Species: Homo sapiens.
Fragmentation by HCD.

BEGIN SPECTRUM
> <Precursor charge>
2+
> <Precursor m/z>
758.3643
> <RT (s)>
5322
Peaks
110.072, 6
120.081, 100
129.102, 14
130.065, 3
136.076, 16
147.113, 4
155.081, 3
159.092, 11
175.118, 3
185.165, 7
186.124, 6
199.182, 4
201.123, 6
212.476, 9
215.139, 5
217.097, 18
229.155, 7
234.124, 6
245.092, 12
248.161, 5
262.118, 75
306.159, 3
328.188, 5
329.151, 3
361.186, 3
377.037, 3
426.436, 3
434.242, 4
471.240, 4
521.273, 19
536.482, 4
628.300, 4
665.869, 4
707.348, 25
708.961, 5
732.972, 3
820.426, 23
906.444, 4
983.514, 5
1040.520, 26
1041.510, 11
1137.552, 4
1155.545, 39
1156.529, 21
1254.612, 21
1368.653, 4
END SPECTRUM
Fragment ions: 147.11 y1, 248.16 y2, 434.24 y3, 521.27 y4, 707.35 y5, 820.43 y6, 983.51 y7, 1040.52 y8, 1155.55 y9, 1254.61 y10, 1368.65 y11, 262.12 b2, 361.19 b3, 129.10 y1-H2O, 1137.55 y9-H2O, 245.09 b2-NH3, 234.12 a2, 120.08 imm. F, 136.08 imm. Y, 159.09 imm. W
Proposed peptide: FNVDGYIWSWTK 99%
Modifications: none | Explained intensity: 73% | Bond coverage: 11 of 11 | From protein: Mast cell carboxypeptidase A (CPA3, P15088) | Residues: 218-229 | Residues the ladder does not order: none